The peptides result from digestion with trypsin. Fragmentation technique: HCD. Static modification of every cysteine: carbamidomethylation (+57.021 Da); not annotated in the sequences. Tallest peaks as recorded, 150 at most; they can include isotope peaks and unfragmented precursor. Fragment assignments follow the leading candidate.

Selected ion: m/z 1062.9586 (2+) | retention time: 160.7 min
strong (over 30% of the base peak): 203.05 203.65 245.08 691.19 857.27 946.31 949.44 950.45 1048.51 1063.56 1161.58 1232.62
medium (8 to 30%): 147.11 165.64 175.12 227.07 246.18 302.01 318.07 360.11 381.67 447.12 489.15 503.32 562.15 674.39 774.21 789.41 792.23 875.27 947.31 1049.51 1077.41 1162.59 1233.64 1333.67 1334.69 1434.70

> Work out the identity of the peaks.
147.11 (y1), 246.18 (y2), 503.32 (y5), 674.39 (y7), 789.41 (y8), 949.44 (y9), 1048.51 (y10), 1161.58 (y11), 1232.62 (y12), 1333.67 (y13), 1434.70 (y14), 203.05 (b1), 318.07 (b2), 447.12 (b3), 562.15 (b4), 691.19 (b5), 792.23 (b6), 1077.41 (b9), 774.21 (b6-H2O), 875.27 (b7-H2O), 946.31 (b8-H2O), 227.07 (internal DE-H2O), 245.08 (internal DE), 360.11 (internal DED), 489.15 (internal DEDE), 950.45 (y9+i), 1049.51 (y10+i), 1162.59 (y11+i), 1233.64 (y12+i)

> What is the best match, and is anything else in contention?
* (ac)-CDEDETTALVCDNGSGLVK - 0.90

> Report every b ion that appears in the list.
b1, b2, b3, b4, b5, b6 and b9.

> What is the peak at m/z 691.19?
The peak at m/z 691.19 is the ion b5, which here means the first 5 residues (CDEDE), charge 1+.

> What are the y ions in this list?
y1, y2, y5, y7, y8, y9, y10, y11, y12, y13 and y14.